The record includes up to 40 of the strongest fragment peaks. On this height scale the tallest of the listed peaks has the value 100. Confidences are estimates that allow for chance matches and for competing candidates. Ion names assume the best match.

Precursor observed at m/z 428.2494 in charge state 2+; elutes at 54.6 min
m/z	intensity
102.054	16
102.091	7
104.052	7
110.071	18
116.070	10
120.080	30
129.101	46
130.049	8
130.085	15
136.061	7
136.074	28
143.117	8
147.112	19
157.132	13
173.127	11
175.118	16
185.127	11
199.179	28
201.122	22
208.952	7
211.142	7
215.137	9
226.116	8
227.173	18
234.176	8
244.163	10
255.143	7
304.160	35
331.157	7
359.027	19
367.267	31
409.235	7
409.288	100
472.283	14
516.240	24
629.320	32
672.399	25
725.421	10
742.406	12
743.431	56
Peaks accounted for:
y1 175.118
y2 304.160
y4 516.240
y5 629.320
y6 742.406
b2 227.173
a2 199.179
imm(E) 102.054
Peptide: ILLPDER
Reliability: 98%
Formula: C38H66N10O12; Matched intensity: 24%; Cleavages seen: 5 of 6; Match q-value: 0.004; Protein match: MogA/MoaB family molybdenum cofactor biosynthesis protein (GXM18_26600, A0ABX6JH87); Residues: 41-47; Protein's organism: Blautia producta

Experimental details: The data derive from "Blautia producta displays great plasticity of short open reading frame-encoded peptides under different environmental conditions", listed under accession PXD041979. The biological source of the sample is Blautia producta ATCC 27340 = DSM 2950. Cells were lysed by freeze-thaw in guanidine buffer. Large proteins were depleted by ACN precipitation with NaCl/TFA (acidic) or TEAB (basic). Samples were trypsin-digested for bottom-up C18 nanoLC-MS/MS (Q Exactive Plus, DDA HCD) or run intact by top-down C4 LC-FAIMS-MS/MS (Orbitrap Fusion Lumos). Recorded for this sample: strain: DSM 2950; genome: CP039126; material: cells; time: exponential phase; medium: YCFA; extract: low-molecular-weight fraction, basic depletion (ACN/TEAB). Digestion protease: trypsin. Ion dissociation was performed by HCD.